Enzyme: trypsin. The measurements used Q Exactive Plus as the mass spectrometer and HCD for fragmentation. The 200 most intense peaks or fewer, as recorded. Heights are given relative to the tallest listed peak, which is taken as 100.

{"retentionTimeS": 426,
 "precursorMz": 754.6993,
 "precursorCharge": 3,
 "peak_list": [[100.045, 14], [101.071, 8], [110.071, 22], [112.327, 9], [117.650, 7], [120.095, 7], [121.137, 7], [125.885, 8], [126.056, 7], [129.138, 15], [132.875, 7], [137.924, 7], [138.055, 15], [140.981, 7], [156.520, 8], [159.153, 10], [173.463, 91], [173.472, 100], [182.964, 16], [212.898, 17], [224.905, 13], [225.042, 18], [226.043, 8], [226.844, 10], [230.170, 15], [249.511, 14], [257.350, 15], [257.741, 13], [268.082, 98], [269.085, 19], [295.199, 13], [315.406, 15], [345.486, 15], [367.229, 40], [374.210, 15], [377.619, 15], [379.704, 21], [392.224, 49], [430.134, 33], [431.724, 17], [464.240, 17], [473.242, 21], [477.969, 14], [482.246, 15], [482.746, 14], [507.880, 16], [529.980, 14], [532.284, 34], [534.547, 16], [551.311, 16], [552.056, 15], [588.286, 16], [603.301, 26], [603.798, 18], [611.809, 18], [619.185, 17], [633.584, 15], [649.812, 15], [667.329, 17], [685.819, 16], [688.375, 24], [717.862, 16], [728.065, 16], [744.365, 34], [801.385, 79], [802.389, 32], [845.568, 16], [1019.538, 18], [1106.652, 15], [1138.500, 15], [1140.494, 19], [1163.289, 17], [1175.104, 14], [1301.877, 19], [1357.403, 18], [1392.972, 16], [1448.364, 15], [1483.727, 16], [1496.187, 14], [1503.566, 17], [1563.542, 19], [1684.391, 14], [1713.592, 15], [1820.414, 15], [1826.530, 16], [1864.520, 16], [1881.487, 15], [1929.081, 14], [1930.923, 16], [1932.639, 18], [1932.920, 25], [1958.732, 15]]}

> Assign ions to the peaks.
532.284 y5+, 744.365 y7+ +PD, 801.385 y8+ +G, 367.229 b1+ +[TMT6plex]-H, 551.311 b3+ +PS, 688.375 b4+ +H, 431.724 b6++ +SS, 482.246 b7++ +T, 603.301 b9++ +QN, 667.329 b10++ +Q, 473.242 b7-H2O++, 101.071 immonium Q, 110.071 immonium H, 230.170 intact tag, 129.138 reporter ion, 482.746 b7++ isotope, 603.798 b9++ isotope, 802.389 y8+ isotope

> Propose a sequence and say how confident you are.
[TMT6plex]-HPSHSSTQNQQGPDQAASR
Match confidence: firm, 99%
Also possible: none

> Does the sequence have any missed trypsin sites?
The peptide contains none.

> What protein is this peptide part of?
magnesium chelatase (CTHT_0066000, G0SGE2, Chaetomium thermophilum), residues 291 to 309.